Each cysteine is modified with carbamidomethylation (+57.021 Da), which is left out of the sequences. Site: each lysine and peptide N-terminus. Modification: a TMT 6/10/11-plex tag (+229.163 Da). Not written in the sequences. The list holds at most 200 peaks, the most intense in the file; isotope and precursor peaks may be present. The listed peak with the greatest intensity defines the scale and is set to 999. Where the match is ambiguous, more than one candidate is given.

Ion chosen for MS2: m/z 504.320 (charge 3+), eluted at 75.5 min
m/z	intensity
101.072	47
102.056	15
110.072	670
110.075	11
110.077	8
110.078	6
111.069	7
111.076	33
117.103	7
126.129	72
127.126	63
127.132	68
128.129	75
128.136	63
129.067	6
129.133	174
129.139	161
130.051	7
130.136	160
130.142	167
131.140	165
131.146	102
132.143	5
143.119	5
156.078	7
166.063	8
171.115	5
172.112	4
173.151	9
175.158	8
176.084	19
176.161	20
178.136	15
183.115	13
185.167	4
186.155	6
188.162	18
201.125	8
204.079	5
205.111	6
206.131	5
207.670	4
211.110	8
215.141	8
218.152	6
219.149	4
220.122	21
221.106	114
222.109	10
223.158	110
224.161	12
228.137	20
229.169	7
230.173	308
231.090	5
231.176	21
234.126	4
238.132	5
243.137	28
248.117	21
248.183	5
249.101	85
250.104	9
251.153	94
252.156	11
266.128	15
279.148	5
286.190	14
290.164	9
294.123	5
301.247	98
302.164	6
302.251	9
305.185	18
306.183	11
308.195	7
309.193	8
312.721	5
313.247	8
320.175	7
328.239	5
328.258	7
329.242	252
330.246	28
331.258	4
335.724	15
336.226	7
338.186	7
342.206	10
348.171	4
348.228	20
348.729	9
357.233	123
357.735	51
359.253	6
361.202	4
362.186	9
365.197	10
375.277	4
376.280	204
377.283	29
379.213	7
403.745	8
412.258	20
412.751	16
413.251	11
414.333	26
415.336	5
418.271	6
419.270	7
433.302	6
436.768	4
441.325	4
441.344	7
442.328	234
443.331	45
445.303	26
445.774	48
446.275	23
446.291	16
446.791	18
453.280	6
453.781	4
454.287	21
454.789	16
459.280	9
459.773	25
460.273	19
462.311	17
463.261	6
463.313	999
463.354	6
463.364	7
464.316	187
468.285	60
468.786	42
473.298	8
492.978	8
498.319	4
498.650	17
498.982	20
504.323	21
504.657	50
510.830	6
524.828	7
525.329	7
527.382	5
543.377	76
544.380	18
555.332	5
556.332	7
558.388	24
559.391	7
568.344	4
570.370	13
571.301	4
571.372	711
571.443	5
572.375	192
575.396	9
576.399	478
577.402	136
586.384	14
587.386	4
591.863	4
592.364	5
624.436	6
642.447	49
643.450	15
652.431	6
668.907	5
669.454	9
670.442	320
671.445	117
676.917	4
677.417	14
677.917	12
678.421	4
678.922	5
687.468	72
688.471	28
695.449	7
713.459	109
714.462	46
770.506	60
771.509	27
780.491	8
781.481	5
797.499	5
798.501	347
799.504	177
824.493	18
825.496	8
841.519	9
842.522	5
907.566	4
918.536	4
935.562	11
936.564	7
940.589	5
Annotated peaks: 376.280 = y1 +K, 463.313 = y2 +S, 576.399 = y3 +L, 713.459 = y4 +H, 357.233 = y4++, 841.519 = y5 +Q, 940.589 = y6 +V, 591.863 = y8++ +IE, 329.242 = b1 +V, 442.328 = b2 +I, 571.372 = b3 +E, 670.442 = b4 +V, 798.501 = b5 +Q, 935.562 = b6 +H, 468.285 = b6++, 524.828 = b7++ +L, 568.344 = b8++ +S, 359.253 = y1-NH3, 445.303 = y2-H2O, 446.291 = y2-NH3, 223.158 = y2-H2O++, 558.388 = y3-H2O, 695.449 = y4-H2O, 348.228 = y4-H2O++, 824.493 = y5-NH3, 412.258 = y5-H2O++, 412.751 = y5-NH3++, 652.431 = b4-H2O, 780.491 = b5-H2O, 781.481 = b5-NH3, 918.536 = b6-NH3, 459.280 = b6-H2O++, 459.773 = b6-NH3++, 301.247 = a1, 414.333 = a2, 543.377 = a3, 642.447 = a4, 770.506 = a5, 907.566 = a6, 498.319 = p-H2O+++, 498.650 = p-NH3+++, 504.323 = p+++, 183.115 = internal-LS-H2O, 201.125 = internal-LS, 215.141 = internal-IE-CO, 228.137 = internal-VQ, 238.132 = internal-QH-CO, 243.137 = internal-IE, 251.153 = internal-HL, 266.128 = internal-QH, 320.175 = internal-HLS-H2O, 338.186 = internal-HLS, 342.206 = internal-IEV, 365.197 = internal-VQH, 379.213 = internal-QHL, 101.072 = Q immonium, 102.056 = E immonium, 110.072 = H immonium, 230.173 = whole tag, 126.129 = tag reporter, 127.126 = tag reporter, 127.132 = tag reporter, 128.129 = tag reporter, 128.136 = tag reporter, 129.133 = tag reporter, 129.139 = tag reporter, 130.136 = tag reporter, 130.142 = tag reporter, 131.140 = tag reporter, 131.146 = tag reporter, 132.143 = tag reporter isotope, 231.176 = whole tag isotope, 252.156 = internal-HL isotope, 302.251 = a1 isotope, 330.246 = b1 isotope, 348.729 = y4-H2O++ isotope, 357.735 = y4++ isotope, 377.283 = y1 isotope, 413.251 = y5-NH3++ isotope, 415.336 = a2 isotope, 443.331 = b2 isotope, 460.273 = b6-NH3++ isotope, 464.316 = y2 isotope, 468.786 = b6++ isotope, 498.982 = p-NH3+++ isotope, 525.329 = b7++ isotope, 544.380 = a3 isotope, 559.391 = y3-H2O isotope, 572.375 = b3 isotope, 577.402 = y3 isotope, 592.364 = y8++ isotope, 643.450 = a4 isotope, 671.445 = b4 isotope, 714.462 = y4 isotope, 771.509 = a5 isotope, 799.504 = b5 isotope, 825.496 = y5-NH3 isotope, 842.522 = y5 isotope, 936.564 = b6 isotope
Potential peptides:
  VIEVQHLSK	near certain
Chemical formula: C63[13C]8H121N15[15N]2O18; Monoisotopic mass: 1509.9285 Da; Backbone bonds with an ion: 8 of 8; Neutral mass: 1509.938 Da; Residues the ladder does not order: none

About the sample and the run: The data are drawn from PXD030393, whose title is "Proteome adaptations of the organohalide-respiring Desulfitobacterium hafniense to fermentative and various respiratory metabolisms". Organism: Desulfitobacterium hafniense DCB-2. The sample: strain: DCB-2; material: cells; extract: OFF-Gel peptide fraction; fraction: 09. The digestion used trypsin. MS/MS on Orbitrap Fusion Lumos, fragmentation by HCD.